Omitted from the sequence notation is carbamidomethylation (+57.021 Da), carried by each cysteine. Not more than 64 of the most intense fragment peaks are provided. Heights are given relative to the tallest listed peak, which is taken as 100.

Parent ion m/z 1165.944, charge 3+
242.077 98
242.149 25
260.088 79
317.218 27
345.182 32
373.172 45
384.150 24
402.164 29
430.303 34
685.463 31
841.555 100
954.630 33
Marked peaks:
m/z 317.218: y3
m/z 430.303: y4
m/z 685.463: y7
m/z 841.555: y9
m/z 954.630: y10
m/z 260.088: b3
m/z 373.172: b4
m/z 242.077: b3-H2O
m/z 242.149: int LQ
m/z 402.164: int QTGD
Call: DSGLQTGDPAGFTLADTLACGSVGHIIGVGVVLGLK [low, 60%] or something unlisted [low, 40%]

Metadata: The sample was prepared from Glycine max. Conditions of this sample: material: leaf; setting: growth chamber, vermiculite; time: 28 days after planting. Cleavage enzyme: trypsin. Instrument used: Q Exactive HF.